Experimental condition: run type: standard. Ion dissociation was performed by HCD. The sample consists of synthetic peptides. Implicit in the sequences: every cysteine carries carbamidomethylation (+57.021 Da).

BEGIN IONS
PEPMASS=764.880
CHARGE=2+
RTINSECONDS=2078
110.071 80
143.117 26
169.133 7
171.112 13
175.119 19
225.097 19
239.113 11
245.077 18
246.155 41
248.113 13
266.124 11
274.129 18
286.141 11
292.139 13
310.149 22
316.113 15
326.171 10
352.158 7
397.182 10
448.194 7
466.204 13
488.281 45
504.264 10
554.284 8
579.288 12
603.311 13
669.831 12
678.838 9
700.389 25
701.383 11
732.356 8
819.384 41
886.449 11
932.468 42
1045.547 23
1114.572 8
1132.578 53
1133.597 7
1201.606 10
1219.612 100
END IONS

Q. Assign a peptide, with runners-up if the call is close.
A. ATHSSLLSEDLEAR
Conf.: very strong, 99%
Alternative assignments: none in contention

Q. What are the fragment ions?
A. H immonium = 110.07; y1 = 175.12; int(HS) = 225.10; int(TH) = 239.11; int(ED) = 245.08; y2 = 246.16; b3-H2O = 292.14; b3 = 310.15; b4 = 397.18; b5-H2O = 466.20; y4 = 488.28; b6-H2O = 579.29; y5 = 603.31; y12-H2O++ = 669.83; y12++ = 678.84; y6 = 732.36; y7 = 819.38; y8 = 932.47; y9 = 1045.55; y10-H2O = 1114.57; y10 = 1132.58; y11-H2O = 1201.61; y11 = 1219.61